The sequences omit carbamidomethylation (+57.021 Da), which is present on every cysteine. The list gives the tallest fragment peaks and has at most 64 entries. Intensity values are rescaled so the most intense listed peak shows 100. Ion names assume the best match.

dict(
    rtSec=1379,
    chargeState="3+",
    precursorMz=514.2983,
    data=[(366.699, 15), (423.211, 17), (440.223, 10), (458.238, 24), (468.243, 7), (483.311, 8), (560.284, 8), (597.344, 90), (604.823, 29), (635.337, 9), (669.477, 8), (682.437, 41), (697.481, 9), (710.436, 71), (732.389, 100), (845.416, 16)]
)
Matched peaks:
y(7)	635.337
y(8)	732.389
y(8)(2+)	366.699
b(5)	483.311
b(6)	597.344
b(7)	710.436
a(7)	682.437
Hits: {"RAAALNIVPTSTGAAK": 0.90}
Elemental formula: C66H117N21O21; Calculated mass: 1539.8733 Da; Precursor error: -0.1 ppm; Measured neutral mass: 1539.873 Da; Cleavage: one end was not made by the enzyme; Residues the ladder does not order: R1-L5, T10-K16

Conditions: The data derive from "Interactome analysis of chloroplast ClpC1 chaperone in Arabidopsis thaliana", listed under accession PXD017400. The analysed material came from Arabidopsis thaliana. Experimental condition: material: rosette leaf, StrepTactin affinity eluate. Enzyme used for proteolysis: trypsin. The mass spectrometer used for acquisition was Q Exactive.